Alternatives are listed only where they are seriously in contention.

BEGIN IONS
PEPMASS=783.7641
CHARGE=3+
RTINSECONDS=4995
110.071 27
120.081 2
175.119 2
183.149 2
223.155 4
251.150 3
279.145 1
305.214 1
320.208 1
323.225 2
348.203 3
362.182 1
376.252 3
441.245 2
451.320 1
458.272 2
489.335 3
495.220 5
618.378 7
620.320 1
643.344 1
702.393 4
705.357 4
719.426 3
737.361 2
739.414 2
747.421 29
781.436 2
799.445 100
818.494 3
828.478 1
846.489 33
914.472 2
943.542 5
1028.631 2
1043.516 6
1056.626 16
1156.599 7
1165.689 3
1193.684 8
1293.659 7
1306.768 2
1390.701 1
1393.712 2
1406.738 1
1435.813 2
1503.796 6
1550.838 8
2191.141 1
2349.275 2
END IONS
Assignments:
y_1 +R	175.119
y_4 +PSV	458.272
y_6 +PF	702.393
y_7 +P	799.445
y_8 +D	914.472
y_9 +E	1043.516
y_10 +I	1156.599
y_11 +H	1293.659
y_12 +I	1406.738
y_13 +P	1503.796
b_1 +[TMTpro]-A	376.252
b_2 +L	489.335
b_3 +E	618.378
b_4 +E	747.421
b_5 +V	846.489
b_6 +P	943.542
b_7 +I	1056.626
b_8 +H	1193.684
b_9 +I	1306.768
b_10 +E	1435.813
b_11 +D	1550.838
y_4-NH3	441.245
y_7-H2O	781.436
b_5-H2O	828.478
a_4	719.426
a_5	818.494
a_7	1028.631
a_8	1165.689
parent	2349.275
int IH-CO	223.155
int IH	251.150
int PIH	348.203
int HIED	495.220
int PIHIED	705.357
imm. H	110.071
imm. F	120.081
intact tag	305.214
Possible peptides:
  [TMTpro]-ALEEVPIHIEDPPFPSVR, 99%
Modified residues: a TMTpro tag on the N-terminus
Molecular formula: C102[13C]7H170N24[15N]2O31
Calculated mass: 2348.2701 Da
Intensity explained: 94%
Neutral mass: 2348.270 Da

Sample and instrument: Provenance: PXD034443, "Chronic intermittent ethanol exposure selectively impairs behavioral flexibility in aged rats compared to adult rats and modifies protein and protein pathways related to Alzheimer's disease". The sample material stems from Rattus norvegicus. Experimental condition: material: hippocampus; time: aged (70 weeks old at start); tmt mix: ethanol gavage and water gavage rats; fraction: 19. The proteins underwent trypsin digestion. Acquired on Q Exactive HF.